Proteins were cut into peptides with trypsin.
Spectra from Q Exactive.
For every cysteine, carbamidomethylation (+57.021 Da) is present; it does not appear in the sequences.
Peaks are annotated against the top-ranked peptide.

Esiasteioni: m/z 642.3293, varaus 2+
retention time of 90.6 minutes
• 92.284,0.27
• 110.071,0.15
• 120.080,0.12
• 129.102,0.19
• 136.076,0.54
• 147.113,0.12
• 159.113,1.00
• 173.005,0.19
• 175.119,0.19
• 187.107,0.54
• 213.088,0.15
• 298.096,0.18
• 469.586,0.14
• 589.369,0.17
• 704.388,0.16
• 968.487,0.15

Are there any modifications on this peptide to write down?
No modification to report.

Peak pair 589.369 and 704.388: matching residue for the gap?
The distance between the peaks is 115.019, which fits the residue mass of aspartate (D), 115.027.

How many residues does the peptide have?
The peptide is 11 residues long.

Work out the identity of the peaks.
m/z 175.12: y1
m/z 589.37: y5
m/z 704.39: y6
m/z 968.49: y8
m/z 187.11: b2
m/z 159.11: a2
m/z 136.08: immonium Y

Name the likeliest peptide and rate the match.
SVETYDVTTIR - firm, 99%

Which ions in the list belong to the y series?
y1, y5, y6 and y8.

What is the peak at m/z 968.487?
Peak m/z 968.487 -> y8: the last 8 residues (TYDVTTIR), charge 1+.